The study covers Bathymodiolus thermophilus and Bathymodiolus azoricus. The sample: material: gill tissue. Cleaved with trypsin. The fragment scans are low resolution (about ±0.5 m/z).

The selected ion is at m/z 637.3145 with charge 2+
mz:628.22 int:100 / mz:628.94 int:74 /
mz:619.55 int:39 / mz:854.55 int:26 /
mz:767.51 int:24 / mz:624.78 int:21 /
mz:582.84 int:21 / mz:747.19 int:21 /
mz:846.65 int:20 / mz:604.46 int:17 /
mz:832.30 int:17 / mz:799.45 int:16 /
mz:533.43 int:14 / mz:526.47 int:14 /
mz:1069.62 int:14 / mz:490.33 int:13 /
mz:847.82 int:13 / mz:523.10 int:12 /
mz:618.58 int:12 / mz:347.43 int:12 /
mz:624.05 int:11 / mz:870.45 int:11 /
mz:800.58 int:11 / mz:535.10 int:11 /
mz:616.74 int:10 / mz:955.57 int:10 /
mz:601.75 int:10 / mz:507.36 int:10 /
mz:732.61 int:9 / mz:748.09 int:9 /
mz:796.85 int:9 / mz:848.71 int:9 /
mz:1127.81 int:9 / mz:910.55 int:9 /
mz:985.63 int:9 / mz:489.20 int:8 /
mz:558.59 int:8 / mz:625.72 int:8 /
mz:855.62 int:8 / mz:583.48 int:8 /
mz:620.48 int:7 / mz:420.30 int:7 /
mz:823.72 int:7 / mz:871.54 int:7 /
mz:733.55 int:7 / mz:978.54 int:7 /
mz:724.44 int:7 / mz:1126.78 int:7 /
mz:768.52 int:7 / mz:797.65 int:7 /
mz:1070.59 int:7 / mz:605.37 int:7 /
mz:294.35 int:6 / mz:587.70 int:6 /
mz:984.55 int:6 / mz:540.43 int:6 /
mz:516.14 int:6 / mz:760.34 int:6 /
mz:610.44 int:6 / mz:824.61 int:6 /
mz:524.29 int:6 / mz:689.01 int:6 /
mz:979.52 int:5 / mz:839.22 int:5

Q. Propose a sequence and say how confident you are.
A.
1. GFNTSYAWSIK | firm, 99%

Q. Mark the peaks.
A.
347.43  y3
420.30  b4
490.33  b5-17
507.36  b5
533.43  y4
604.46  y5
605.37  y5 13C
628.22  precursor-18(2+)
724.44  b7-17
767.51  y6
768.52  y6 13C
854.55  y7
855.62  y7 13C
910.55  b8-17
955.57  y8
1069.62  y9
1070.59  y9 13C